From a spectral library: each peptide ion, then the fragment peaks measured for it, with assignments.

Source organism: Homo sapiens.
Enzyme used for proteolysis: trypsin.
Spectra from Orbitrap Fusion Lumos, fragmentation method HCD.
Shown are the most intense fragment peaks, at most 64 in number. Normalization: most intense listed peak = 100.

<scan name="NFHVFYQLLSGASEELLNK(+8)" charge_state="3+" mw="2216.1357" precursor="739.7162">
<x>110.071 120.081 122.620 129.102 130.658 136.075 137.116 145.585 147.113 159.091 172.706 175.119 182.466 183.149 197.127 199.181 201.123 228.135 229.118 269.171 292.128 382.254 399.176 468.721 495.340 498.245 503.255 525.762 560.285 628.341 645.316 801.502 804.377 808.382 809.375 840.463 923.448 936.439 968.514 977.472 1049.527 1055.548 1088.450 1118.632 1168.645 1169.629</x>
<i>9 23 7 12 8 56 17 8 12 18 12 14 10 13 10 11 36 14 12 16 14 21 17 28 18 22 14 17 18 45 53 20 11 28 20 34 13 85 46 14 55 100 12 12 26 18</i>
<label>"H immonium" "F immonium" "" "" "" "Y immonium" "y1-H2O" "" "" "" "" "" "" "" "" "" "internal-LS" "internal-LN" "" "y2" "internal-YQ" "y3" "b3" "b7++" "y4" "b4" "" "" "" "" "b5" "" "" "b6" "" "y7" "" "b7" "y9" "" "b8" "y10" "" "" "y11" ""</label>
</scan>
Assignment confidence: 99%

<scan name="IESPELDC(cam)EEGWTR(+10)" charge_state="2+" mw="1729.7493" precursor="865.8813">
<x>120.081 136.075 147.112 154.618 159.091 171.977 178.052 178.250 185.092 185.127 199.106 210.025 214.123 215.139 227.103 230.113 241.170 243.134 244.092 296.124 314.136 330.167 340.187 360.078 413.123 455.216 491.653 496.214 529.279 595.252 649.377 658.320 701.304 708.266 723.239 724.239 735.816 744.822 745.307 768.274 787.356 947.390 1062.423 1063.442 1153.596 1175.505 1226.922 1304.548 1401.601 1488.624 1489.653</x>
<i>12 14 11 8 10 10 31 39 19 17 13 27 11 33 23 12 9 46 11 17 23 18 13 13 12 16 11 21 31 12 13 14 98 19 31 73 15 36 13 18 14 53 100 23 14 88 14 40 67 72 16</i>
<label>"" "" "" "" "W immonium" "" "" "" "internal-SP" "y1" "internal-PE-CO" "" "" "a2" "internal-PE" "" "" "b2" "" "internal-ESP-H2O" "internal-ESP" "b3" "internal-PEL" "" "" "internal-PELD" "" "" "y4" "" "" "y5" "y11++" "" "" "" "y12-H2O++" "y12++" "" "" "y6" "y7" "y8" "" "" "y9" "" "y10" "y11" "y12" ""</label>
</scan>
Assignment confidence: 99%